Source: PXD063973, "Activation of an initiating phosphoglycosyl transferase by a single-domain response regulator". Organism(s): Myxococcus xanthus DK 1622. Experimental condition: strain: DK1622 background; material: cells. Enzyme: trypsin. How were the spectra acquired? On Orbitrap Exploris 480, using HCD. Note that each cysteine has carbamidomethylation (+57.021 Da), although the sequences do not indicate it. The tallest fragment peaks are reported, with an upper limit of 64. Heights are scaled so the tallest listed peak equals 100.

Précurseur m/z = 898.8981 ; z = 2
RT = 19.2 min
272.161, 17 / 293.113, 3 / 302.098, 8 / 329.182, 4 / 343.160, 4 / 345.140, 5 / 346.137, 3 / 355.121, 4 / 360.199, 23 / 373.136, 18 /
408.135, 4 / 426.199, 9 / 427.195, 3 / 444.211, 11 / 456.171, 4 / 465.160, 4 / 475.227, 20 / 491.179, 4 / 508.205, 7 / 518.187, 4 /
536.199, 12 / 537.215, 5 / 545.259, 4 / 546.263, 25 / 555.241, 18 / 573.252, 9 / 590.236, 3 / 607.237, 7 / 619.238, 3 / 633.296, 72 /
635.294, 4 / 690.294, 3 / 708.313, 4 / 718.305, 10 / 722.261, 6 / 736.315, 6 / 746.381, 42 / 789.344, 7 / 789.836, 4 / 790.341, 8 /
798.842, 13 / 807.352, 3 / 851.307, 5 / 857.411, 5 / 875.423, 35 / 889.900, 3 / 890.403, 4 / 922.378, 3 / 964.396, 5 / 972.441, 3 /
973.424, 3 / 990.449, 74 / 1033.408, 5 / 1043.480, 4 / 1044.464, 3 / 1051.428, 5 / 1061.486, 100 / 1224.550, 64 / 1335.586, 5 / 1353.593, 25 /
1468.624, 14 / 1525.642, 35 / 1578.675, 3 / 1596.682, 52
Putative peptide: TVAGDEYADELSADNAR
How sure: near certain
Other contenders: none
Calculated monoisotopic mass: 1795.7861 Da | Matched intensity: 88% | Bond coverage: 13 of 16 | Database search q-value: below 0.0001 | Taxon: Myxococcus xanthus
Peak annotations: {"y_10": 1061.486, "y_9": 990.449, "y_6": 633.296, "y_11": 1224.550, "y_15": 1596.682, "y_7": 746.381, "y_14": 1525.642, "y_8": 875.423, "y_12": 1353.593, "y_5": 546.263, "y_3": 360.199, "y_4": 475.227, "internal-AGDE": 373.136, "b_6-H2O": 555.241, "b_3": 272.161, "y_13": 1468.624, "y_15 2+": 798.842, "b_5": 444.211, "b_7-H2O": 718.305, "b_5-H2O": 426.199, "b_6": 573.252, "internal-GDE": 302.098, "b_8-H2O": 789.344, "b_7": 736.315, "y_12-H2O": 1335.586, "b_10": 1051.428, "b_10-H2O": 1033.408, "y_8-H2O": 857.411, "precursor-H2O 2+ 13C": 890.403, "y_15-H2O 2+": 789.836, "y_10-H2O": 1043.480, "b_4": 329.182, "internal-VAGD": 343.160, "a_6": 545.259, "internal-GDEY": 465.160, "b_9": 922.378, "b_8": 807.352, "y_10-NH3": 1044.464, "y_9-H2O": 972.441, "y_9-NH3": 973.424, "y_15-H2O": 1578.675, "precursor-H2O 2+": 889.900, "internal-EY": 293.113}